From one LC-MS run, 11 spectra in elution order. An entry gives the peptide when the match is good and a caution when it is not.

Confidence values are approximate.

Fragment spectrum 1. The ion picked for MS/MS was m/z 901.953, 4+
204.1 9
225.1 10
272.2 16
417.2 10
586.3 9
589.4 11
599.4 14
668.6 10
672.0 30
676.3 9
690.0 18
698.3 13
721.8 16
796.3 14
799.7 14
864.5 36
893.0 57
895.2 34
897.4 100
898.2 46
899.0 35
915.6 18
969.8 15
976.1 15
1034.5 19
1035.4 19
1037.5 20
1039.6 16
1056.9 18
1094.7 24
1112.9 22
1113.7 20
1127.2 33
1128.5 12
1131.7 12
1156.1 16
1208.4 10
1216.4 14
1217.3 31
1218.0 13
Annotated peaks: b2 = 225.1, y2-H2O = 272.2, y11++ = 586.3, y5 = 589.4, y19+++ = 672.0, b13++ = 690.0, b15++ = 796.3, b8 or y17++ = 864.5, y10 = 1034.5, b19++ = 1037.5, y21++ = 1112.9, y32+++ = 1127.2, y33+++ = 1156.1, b23++ = 1216.4
What it could be:
1. HSVIQNGKENSAIPDERTPVASTHSISSATTPDR picked at isotope +2, probability 0.80
2. anything else, probability 0.20

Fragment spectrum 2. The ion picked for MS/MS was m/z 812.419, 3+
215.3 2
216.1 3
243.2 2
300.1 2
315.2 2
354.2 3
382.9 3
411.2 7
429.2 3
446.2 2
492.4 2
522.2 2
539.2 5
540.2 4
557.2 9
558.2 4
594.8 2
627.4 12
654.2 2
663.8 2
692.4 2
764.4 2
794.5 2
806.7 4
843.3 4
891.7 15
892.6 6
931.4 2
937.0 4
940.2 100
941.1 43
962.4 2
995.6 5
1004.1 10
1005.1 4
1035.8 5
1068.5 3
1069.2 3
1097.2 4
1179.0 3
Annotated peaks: b4 = 243.2, b5 = 300.1, y8++ = 382.9, b6-H2O = 411.2, b6 = 429.2, b7-H2O = 539.2, b7 = 557.2, b7 isotope = 558.2, y18+++ = 594.8, y19+++ = 627.4, y8 = 764.4, p-H2O+++ = 806.7, y17++ = 843.3, y18++ = 891.7, y19++ = 940.2, y20++ = 1004.1, y21++ = 1068.5, y22++ = 1097.2
What it could be:
1. GGGAGEQPPPPSAR[+14.0157]STPLPGPPGSPR, probability 0.35
2. anything else, probability 0.65

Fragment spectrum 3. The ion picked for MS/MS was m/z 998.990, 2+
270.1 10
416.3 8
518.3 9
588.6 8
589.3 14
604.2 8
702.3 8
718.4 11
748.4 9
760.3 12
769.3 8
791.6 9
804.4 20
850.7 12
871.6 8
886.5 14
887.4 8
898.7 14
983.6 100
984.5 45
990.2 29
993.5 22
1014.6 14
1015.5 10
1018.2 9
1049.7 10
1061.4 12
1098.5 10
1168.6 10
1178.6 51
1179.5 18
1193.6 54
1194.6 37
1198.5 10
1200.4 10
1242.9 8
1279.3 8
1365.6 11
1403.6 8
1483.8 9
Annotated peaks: b3-H2O = 270.1, b4 = 416.3, y6 = 718.4, y15++ = 791.6, b8 = 804.4, y8 = 886.5, y8 isotope = 887.4, y9 = 983.6, y9 isotope = 984.5, p-H2O++ = 990.2, b10 = 1014.6, b10 isotope = 1015.5, y11 = 1193.6, y11 isotope = 1194.6, y13 = 1365.6
What it could be:
1. SLSQSQ[+0.9840]GDPLPPAHTGTFR, probability 0.80
2. SLSQ[+0.9840]SQGDPLPPAHTGTFR, probability 0.10
3. anything else, probability 0.10
These differ only in where the modification sits.
Protein match: Catenin delta-2 (Ctnnd2, O35927); Organism: Mus musculus

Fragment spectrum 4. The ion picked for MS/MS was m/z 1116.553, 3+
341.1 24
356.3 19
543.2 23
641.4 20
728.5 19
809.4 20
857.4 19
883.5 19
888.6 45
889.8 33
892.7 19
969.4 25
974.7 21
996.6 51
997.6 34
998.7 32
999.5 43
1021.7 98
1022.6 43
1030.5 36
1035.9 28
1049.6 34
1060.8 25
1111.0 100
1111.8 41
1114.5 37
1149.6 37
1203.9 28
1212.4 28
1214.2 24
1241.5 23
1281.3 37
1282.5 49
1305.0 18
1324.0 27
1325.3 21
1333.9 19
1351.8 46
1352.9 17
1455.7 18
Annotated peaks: y5 = 543.2, y11++ = 641.4, y13++ = 728.5, y7-H2O or b8-NH3 = 809.4, b9 = 883.5, y16++ = 892.7, b10 = 996.6, b10 isotope = 997.6, y29+++ = 1030.5, y11 = 1281.3, y24++ = 1305.0, b25-H2O++ = 1325.3, b13 = 1351.8, b13 isotope = 1352.9, y13 = 1455.7
What it could be:
1. TRPTILGSGLPEEPDQSLSSPEEVFHSGHSR picked at isotope +1, probability 0.90
Molecular formula: C143H224N42O51; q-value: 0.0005; Protein match: Early estrogen-induced gene 1 protein (Eeig1, Q78T81); Organism: Mus musculus

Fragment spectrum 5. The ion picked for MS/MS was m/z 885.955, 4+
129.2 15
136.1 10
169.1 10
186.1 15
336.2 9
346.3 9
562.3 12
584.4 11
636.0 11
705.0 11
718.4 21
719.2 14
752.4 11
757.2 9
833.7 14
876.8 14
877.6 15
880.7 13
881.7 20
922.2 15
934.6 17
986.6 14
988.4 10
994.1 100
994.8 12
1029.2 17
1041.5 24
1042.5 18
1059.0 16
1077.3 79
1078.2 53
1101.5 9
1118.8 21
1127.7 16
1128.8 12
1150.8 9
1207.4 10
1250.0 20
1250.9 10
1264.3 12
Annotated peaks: imm Y = 136.1, b2-NH3 = 169.1, b2 = 186.1, y5 = 562.3, y21+++ = 718.4, y22+++ = 752.4, y24+++ = 833.7, y8 = 877.6, y9 = 934.6, b9 = 1041.5, b9 isotope = 1042.5, y21++ = 1077.3, y31+++ or y22-H2O++ = 1118.8, y22++ = 1127.7, y24++ = 1250.0
What it could be:
1. GQYQEKPPLPFTPGMEFSGAVLETGTDVSTVKK picked at isotope +2, probability 0.90
Molecular formula: C159H248N38O51S; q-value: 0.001; Protein match: Quinone oxidoreductase-like protein 2 (Cryzl2, Q3UNZ8); Organism: Mus musculus

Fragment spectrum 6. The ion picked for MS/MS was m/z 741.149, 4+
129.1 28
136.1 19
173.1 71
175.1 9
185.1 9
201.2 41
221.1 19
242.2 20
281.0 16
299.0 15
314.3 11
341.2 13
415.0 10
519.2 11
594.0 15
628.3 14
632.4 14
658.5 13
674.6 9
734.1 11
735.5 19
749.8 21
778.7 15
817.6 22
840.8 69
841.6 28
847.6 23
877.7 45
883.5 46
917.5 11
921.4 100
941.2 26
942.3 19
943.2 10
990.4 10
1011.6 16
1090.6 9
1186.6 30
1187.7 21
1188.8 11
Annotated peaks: a2 = 173.1, y1 = 175.1, b2 = 201.2, b3 = 314.3, y4 = 519.2, y10++ = 594.0, b6 = 628.3, y5 = 632.4, y17+++ = 674.6, y19+++ = 749.8, y20+++ = 778.7, y22+++ = 840.8, y23+++ = 883.5, y8 = 990.4, y10 = 1186.6, y10 isotope = 1187.7
What it could be:
1. TVLQADSPQHDVEILKPVNMLLCIQR picked at isotope +1, probability 0.85
2. anything else, probability 0.15
Molecular formula: C129H218N36O39S2; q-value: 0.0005; Protein match: Intermembrane lipid transfer protein VPS13C (Vps13c, Q8BX70); Organism: Mus musculus

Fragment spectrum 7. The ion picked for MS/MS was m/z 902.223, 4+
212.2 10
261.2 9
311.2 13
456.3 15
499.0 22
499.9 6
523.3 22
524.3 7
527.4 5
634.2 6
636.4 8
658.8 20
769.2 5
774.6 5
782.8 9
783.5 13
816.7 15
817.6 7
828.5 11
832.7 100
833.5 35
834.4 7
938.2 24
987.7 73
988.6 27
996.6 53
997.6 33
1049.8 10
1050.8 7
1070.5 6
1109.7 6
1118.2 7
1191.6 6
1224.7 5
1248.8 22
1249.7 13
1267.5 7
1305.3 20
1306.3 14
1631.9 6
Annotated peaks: y4 = 456.3, y10++ = 499.0, y5 = 527.4, b11++ = 634.2, b18+++ = 658.8, b14++ = 782.8, y15++ = 816.7, y8 = 828.5, b15++ = 832.7, b17++ = 938.2, b18++ = 987.7, y10 = 996.6, y10 isotope = 997.6, y11 = 1109.7, y12 = 1224.7, b22++ = 1248.8, b11 = 1267.5, b23++ = 1305.3, y15 = 1631.9
What it could be:
1. RQGPPHINHDDPSLVPNVPYFDLPAGLMAPLVK picked at isotope +1, probability 0.70
2. RQGPPHINHDDPSLVPN[+0.9840]VPYFDLPAGLMAPLVK, probability 0.15
3. anything else, probability 0.15
The extra dalton could be deamidation or an isotope peak.
Protein match: Calcium homeostasis endoplasmic reticulum protein (Cherp, Q8CGZ0); Organism: Mus musculus

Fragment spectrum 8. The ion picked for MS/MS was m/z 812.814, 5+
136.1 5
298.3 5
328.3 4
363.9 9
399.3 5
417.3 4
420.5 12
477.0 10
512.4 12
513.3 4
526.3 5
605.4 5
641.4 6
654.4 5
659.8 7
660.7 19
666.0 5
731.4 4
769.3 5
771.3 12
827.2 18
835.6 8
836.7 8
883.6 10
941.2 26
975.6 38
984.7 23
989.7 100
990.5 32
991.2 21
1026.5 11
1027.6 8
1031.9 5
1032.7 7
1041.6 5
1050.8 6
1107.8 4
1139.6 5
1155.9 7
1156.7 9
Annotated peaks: imm Y = 136.1, b3-H2O = 298.3, b4-H2O = 399.3, b4 = 417.3, b5-H2O = 512.4, b5-H2O isotope = 513.3, y4 = 526.3, y5 = 641.4, y6 = 769.3, b15++ = 827.2, b16++ = 883.6, b17++ or y17++ = 941.2, b18-H2O++ = 975.6, b18++ = 984.7, y18++ = 989.7, y9 = 1026.5, y9 isotope = 1027.6, y10 = 1139.6
What it could be:
1. DTVTIGKDGTRDYTEIDSIPPLPLHALLAADQDTSYR picked at isotope +2, probability 0.90
Molecular formula: C177H281N47O62; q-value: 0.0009; Protein match: DmX-like protein 2 (Dmxl2, Q8BPN8); Organism: Mus musculus

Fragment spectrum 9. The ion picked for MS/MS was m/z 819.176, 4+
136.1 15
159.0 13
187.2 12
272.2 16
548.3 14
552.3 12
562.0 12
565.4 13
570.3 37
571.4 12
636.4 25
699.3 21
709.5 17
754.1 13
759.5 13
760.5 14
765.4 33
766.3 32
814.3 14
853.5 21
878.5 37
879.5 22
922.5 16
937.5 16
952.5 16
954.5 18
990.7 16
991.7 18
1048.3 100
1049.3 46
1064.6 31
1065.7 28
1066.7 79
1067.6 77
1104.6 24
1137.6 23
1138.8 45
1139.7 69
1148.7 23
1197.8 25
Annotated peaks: imm Y = 136.1, b5 = 548.3, y5 = 565.4, b10++ = 570.3, y6 = 636.4, b18+++ = 699.3, y7 = 765.4, p-H2O++++ = 814.3, y8 = 878.5, y8 isotope = 879.5, b8 = 937.5, b17++ = 990.7, b18++ = 1048.3, y10 = 1064.6, b19++ = 1104.6, b21++ = 1197.8
What it could be:
1. IPSHLPEYTTDLRLNDNDISVLEATGIFK picked at isotope +2, probability 0.35
2. IPSHLPEYTTDLRLN[+0.9840]DNDISVLEATGIFK picked at isotope +1, probability 0.30
3. IPSHLPEYTTDLRLNDN[+0.9840]DISVLEATGIFK picked at isotope +1, probability 0.25
The extra dalton could be deamidation or an isotope peak.
Protein match: Slit homolog 3 protein (Slit3, Q9WVB4); Organism: Mus musculus

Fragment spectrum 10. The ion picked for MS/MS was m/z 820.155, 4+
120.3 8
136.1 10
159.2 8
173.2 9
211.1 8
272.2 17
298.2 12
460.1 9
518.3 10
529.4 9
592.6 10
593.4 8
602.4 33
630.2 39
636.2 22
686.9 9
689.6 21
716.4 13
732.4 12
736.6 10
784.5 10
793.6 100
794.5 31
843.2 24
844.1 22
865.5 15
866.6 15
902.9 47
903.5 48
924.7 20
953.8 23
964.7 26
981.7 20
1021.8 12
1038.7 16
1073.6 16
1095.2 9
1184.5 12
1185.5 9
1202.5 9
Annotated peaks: imm F = 120.3, imm Y = 136.1, imm W = 159.2, y2 = 272.2, b5-H2O = 518.3, y13++ = 793.6, y14++ = 843.2, b8 = 865.5, y15++ = 924.7, y16++ = 981.7, y8 = 1073.6, b11-H2O = 1184.5, b11-H2O isotope = 1185.5, b11 = 1202.5
What it could be:
1. LHTALSELCFSINYVPNMAVWEHTFTPR picked at isotope +1, probability 0.85
2. anything else, probability 0.15
Molecular formula: C150H222N38O41S2; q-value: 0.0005; Protein match: Nck-associated protein 1 (Nckap1, P28660); Organism: Mus musculus

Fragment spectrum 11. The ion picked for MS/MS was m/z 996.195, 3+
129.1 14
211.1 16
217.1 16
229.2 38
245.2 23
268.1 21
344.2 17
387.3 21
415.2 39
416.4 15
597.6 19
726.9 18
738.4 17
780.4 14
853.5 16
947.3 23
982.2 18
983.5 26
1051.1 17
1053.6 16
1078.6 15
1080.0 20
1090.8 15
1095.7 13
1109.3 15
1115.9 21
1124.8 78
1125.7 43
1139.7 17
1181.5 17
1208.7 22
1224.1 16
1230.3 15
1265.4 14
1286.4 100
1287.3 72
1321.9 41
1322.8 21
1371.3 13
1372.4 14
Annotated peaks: y1-H2O = 129.1, a2 = 217.1, b2 = 245.2, b3 = 344.2, a4 = 387.3, b4 = 415.2, b4 isotope = 416.4, b7 = 738.4, y6 = 780.4, y9 or b10-NH3 = 1078.6, b10 = 1095.7, y19++ = 1124.8, y20++ = 1181.5, b11 = 1208.7, y22++ = 1286.4, y23++ = 1321.9, y24++ = 1371.3
What it could be:
1. FPVAPLIPYPLITKEDINAIEMEEDK picked at isotope +1, probability 0.90
Molecular formula: C138H217N29O42S; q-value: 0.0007; Protein match: RNA-binding protein 25 (Rbm25, B2RY56); Organism: Mus musculus

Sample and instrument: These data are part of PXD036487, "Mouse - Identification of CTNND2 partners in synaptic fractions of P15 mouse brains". Sampled organism(s): Mus musculus. Sample conditions: strain: Swiss; material: brain synaptic membrane fraction; time: postnatal day 15. Enzyme: trypsin. The measurements used Orbitrap Fusion as the mass spectrometer and HCD for fragmentation. Fragment masses are of low resolution, good to about 0.5 m/z.